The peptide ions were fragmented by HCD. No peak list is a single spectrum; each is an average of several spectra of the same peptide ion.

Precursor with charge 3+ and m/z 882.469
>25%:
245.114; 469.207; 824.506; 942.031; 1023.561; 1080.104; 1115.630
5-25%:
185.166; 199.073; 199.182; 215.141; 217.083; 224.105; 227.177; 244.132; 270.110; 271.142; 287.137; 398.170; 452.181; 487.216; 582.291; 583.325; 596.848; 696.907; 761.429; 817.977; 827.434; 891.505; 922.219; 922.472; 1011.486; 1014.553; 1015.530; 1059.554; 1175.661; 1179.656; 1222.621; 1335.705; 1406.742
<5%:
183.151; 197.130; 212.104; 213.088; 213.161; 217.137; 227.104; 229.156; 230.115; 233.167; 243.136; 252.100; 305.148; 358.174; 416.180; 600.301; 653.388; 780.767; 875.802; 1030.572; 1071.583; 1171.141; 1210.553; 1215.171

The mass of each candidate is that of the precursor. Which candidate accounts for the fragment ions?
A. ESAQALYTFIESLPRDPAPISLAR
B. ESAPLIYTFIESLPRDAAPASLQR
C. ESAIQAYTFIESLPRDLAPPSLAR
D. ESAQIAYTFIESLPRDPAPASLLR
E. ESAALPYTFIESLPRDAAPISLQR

Result: A, ESAQALYTFIESLPRDPAPISLAR. Matched b and y fragment ions: 18 for A, 3 for B, 14 for C, 16 for D and 5 for E.

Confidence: very high
Peak assignments: y8 824.506, y11(2+) 596.848, y12(2+) 653.388, y13(2+) 696.907, y14(2+) 761.429, y15(2+) 817.977, y16(2+) 891.505, y17(2+) 942.031, y18(2+) 1023.561, y19(2+) 1080.104, y20(2+) 1115.630, y21(2+) 1179.656, y22(2+) 1215.171, b2 217.083, b4 416.180, b5 487.216, b6 600.301, b9 1011.486, y11-NH3 1175.661, y18-H2O(2+) 1014.553, y19-NH3(2+) 1071.583, y21-NH3(2+) 1171.141, b2-H2O 199.073, b3-H2O 270.110, b4-H2O 398.170, b5-H2O 469.207, b6-H2O 582.291, int(DP) 213.088, int(IE-CO) 215.141, int(IE) 243.136, int(AQA) 271.142, int(SAQ) 287.137, int(SAQA) 358.174